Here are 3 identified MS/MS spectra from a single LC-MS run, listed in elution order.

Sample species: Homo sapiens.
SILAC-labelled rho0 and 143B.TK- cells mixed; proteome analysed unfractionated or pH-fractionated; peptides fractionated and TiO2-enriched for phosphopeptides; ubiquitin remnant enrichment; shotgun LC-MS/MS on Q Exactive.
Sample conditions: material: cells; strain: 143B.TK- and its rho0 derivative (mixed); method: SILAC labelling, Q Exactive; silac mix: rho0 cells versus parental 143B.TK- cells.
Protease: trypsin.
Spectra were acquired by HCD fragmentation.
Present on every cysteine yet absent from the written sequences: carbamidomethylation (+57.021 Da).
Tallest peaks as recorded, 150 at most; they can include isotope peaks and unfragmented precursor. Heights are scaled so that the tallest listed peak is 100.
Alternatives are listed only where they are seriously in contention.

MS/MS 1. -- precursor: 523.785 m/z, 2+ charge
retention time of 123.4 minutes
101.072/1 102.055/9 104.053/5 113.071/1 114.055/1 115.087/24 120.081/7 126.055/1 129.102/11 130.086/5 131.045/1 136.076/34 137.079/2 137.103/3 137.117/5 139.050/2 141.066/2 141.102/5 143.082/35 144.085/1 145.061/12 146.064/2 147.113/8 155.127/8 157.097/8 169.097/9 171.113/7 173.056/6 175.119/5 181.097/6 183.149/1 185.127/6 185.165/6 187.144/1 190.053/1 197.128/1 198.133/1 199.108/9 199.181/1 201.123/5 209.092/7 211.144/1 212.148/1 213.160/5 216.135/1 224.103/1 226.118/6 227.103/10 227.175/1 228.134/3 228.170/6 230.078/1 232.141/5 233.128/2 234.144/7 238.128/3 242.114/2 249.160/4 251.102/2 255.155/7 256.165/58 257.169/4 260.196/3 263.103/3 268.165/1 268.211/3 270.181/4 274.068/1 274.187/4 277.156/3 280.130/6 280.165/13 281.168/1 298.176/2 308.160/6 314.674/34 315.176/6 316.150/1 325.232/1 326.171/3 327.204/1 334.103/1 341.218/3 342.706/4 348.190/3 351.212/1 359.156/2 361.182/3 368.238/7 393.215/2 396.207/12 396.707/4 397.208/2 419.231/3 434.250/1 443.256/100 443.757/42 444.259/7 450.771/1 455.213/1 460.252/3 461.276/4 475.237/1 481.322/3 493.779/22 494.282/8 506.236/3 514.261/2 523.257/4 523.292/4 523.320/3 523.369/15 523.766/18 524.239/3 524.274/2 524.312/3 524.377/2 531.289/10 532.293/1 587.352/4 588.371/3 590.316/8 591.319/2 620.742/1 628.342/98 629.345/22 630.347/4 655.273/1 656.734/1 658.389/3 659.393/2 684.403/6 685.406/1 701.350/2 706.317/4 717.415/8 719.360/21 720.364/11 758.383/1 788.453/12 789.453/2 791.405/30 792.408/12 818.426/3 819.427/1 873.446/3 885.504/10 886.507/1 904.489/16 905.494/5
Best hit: [Carbamyl]-VIYPAVEGR
Reliability: 99%
Annotated peaks:
ion	m/z
y6	628.342
b2	256.165
b1	143.082
imm(Y)	136.076
y6++	314.674
y7	791.405
a1	115.087
y6 13C	629.345
y8	904.489
y7 13C	792.408
y7++	396.207
y5	531.289
imm(E)	102.055
int. PA	169.097
int. AV	171.113
y6++ 13C	315.176
a2	228.170
int. PA-CO	141.102
y8 13C	905.494
y2	232.141
y1	175.119
int. IY-CO	249.160
y6 13C2	630.347
b2 13C	257.169
y7++ 13C	396.707
y4	460.252
int. IY	277.156
y3	361.182
b3	419.231
y5-NH3	514.261
int. PAVE	397.208
imm(Y) 13C	137.079
int. PAV	268.165
b1 13C	144.085
y5 13C	532.293

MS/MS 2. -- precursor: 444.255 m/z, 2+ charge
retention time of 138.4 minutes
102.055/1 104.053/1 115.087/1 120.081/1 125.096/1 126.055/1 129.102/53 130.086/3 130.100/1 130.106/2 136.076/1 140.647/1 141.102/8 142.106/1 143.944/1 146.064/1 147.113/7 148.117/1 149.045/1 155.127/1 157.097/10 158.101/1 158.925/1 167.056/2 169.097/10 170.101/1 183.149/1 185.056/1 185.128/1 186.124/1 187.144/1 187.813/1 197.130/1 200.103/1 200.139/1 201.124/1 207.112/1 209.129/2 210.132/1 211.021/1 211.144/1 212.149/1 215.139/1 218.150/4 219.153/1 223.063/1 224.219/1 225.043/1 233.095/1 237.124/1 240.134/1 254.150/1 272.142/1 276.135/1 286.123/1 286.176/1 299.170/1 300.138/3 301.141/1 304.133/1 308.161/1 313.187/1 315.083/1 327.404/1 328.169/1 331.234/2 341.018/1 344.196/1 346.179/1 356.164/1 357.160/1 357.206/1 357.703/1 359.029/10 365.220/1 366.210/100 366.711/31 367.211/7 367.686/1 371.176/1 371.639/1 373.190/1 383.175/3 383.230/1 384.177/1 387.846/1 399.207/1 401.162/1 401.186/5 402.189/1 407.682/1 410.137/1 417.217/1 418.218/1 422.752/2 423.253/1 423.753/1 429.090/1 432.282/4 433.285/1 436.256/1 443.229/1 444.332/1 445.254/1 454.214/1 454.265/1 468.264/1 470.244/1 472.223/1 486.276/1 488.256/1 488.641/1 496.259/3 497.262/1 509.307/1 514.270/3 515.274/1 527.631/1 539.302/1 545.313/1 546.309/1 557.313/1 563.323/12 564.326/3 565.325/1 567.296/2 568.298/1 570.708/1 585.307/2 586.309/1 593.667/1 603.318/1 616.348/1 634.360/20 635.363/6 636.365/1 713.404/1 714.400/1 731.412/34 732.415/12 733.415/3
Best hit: [Carbamyl]-IPAMTIAK
Reliability: 99%
Annotated peaks:
ion	m/z
y7++	366.210
a1	129.102
y7	731.412
y7++ 13C	366.711
y6	634.360
y7 13C	732.415
y5	563.323
int. PA	169.097
b1	157.097
int. PA-CO	141.102
y7++ 13C2	367.211
y1	147.113
y6 13C	635.363
int. PAMT	401.186
y4	432.282
y2	218.150
int. PAMTI	514.270
y7 13C2	733.415
y5 13C	564.326
int. PAM	300.138
y1-NH3	130.086
int. PAMTIA	585.307
a1 13C	130.106
y3	331.234
int. AMTI	417.217
y6 13C2	636.365
imm(M)	104.053
int. PAMT 13C	402.189
y2-H2O	200.139
b2	254.150
y7-H2O++	357.206
y5-H2O	545.313
y5 13C2	565.325
y4 13C	433.285
int. PA 13C	170.101
b1 13C	158.101
int. MTI	346.179
y2 13C	219.153
int. MTI-H2O	328.169
int. AMT	304.133
int. PAMTI 13C	515.274
int. PAMTIA 13C	586.309
int. PA-CO 13C	142.106
int. TIA	286.176
y7-H2O	713.404
y1 13C	148.117
int. AMTI 13C	418.218
int. IA	185.128
y6-H2O	616.348
y2-NH3	201.124
int. MT	233.095
int. AMT-H2O	286.123
int. TI	215.139
int. TI-CO	187.144
int. TI-H2O	197.130
int. PAM 13C	301.141

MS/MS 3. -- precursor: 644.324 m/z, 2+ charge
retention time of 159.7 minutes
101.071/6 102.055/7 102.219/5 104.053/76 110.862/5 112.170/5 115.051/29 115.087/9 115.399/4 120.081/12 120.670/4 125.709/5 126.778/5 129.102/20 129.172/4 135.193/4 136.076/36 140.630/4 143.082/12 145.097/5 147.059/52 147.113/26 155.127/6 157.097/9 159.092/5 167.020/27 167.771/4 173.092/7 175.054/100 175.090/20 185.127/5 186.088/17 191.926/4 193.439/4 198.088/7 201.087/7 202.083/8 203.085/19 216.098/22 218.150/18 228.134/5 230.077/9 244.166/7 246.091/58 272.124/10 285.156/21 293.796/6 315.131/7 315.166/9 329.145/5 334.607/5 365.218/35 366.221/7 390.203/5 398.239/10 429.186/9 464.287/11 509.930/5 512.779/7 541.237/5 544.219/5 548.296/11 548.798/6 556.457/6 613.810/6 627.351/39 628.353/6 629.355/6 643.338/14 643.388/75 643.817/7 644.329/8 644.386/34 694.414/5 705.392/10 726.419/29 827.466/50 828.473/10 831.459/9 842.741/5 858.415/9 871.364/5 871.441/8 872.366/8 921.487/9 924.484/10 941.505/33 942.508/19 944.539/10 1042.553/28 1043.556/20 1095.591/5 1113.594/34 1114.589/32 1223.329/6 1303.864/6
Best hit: [Carbamyl]-MATNTVYVFAK
Reliability: 99%
Annotated peaks:
ion	m/z
b1	175.054
imm(M)	104.053
b2	246.091
a1	147.059
y7	827.466
y5	627.351
imm(Y)	136.076
y3	365.218
y10	1113.594
y8	941.505
y10 13C	1114.589
y6	726.419
y9	1042.553
y1	147.113
int. TN	216.098
y1-H2O	129.102
y9 13C	1043.556
y8 13C	942.508
y2	218.150
imm(F)	120.081
y10-H2O++	548.296
y4	464.287
y8-NH3	924.484
y7 13C	828.473
int. NTV	315.166
y3 13C	366.221
int. TN-H2O	198.088
y9-H2O++	512.779
int. AT	173.092
y10-H2O++ 13C	548.798
y5 13C	628.353
y10-H2O	1095.591
b5-H2O	544.219
int. AT-CO	145.097